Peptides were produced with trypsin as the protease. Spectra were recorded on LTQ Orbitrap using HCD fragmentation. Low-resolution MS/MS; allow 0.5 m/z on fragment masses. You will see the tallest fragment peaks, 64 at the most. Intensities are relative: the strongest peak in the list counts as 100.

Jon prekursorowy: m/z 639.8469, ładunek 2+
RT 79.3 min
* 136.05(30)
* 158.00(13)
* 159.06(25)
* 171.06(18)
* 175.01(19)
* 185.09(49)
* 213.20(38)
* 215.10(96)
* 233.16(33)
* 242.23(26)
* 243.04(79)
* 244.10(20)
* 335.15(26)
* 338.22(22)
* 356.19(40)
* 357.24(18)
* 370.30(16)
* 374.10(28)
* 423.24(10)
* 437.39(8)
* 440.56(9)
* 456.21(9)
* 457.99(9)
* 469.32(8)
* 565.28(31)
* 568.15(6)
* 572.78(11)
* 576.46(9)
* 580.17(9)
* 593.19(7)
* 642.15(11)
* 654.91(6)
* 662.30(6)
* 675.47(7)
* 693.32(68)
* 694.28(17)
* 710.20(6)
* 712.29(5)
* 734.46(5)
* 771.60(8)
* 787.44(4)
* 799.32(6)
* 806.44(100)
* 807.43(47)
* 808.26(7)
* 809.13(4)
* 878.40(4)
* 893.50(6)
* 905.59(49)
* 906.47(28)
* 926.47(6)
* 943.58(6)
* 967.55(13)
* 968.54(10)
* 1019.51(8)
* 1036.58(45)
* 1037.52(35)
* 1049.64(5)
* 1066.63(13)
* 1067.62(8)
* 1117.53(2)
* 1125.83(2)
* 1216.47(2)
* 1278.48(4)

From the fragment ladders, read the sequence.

Neutral mass 1277.679 Da (precursor m/z 639.8469, 2+).

y fragments, read from the C-terminus, starting with one water and one proton (19.018):
y1 175.01: +155.99 = R
y2 338.22: +163.21 = Y
y3 437.39: +99.17 = V
y4 565.28: +127.89 = K/Q
y5 693.32: +128.04 = K/Q
y6 806.44: +113.12 = L/I
y7 905.59: +99.15 = V
y8 1036.58: +130.99 = M
Mass difference, last y ion to MH+: 242.11 = a gap that could be E + L/I, or K/Q + N

b series (read from the N-terminus; start 1.007, a proton):
b2 243.04: +242.03 = a gap that could be E + L/I, or K/Q + N
b3 374.10: +131.06 = M

These steps get as far as [242.03]MVL(K/Q)(K/Q)VYR, leaving the gaps open. Read L as L or I.

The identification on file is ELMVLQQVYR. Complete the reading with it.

242.03: EL, 242.127 by calculation
The whole peptide comes to 1277.680 Da, against 1277.679 measured.

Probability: 99%
Annotation:
mz,ion
806.44,y6
215.10,a2
243.04,b2
693.32,y5
905.59,y7
807.43,y6+i
1036.58,y8
356.19,b3-18
1037.52,y8+i
565.28,y4
136.05,imm Y
906.47,y7+i
374.10,b3
338.22,y2
175.01,y1
694.28,y5+i
158.00,y1-17
456.21,b4-17
1019.51,y8-17
437.39,y3
568.15,b5-18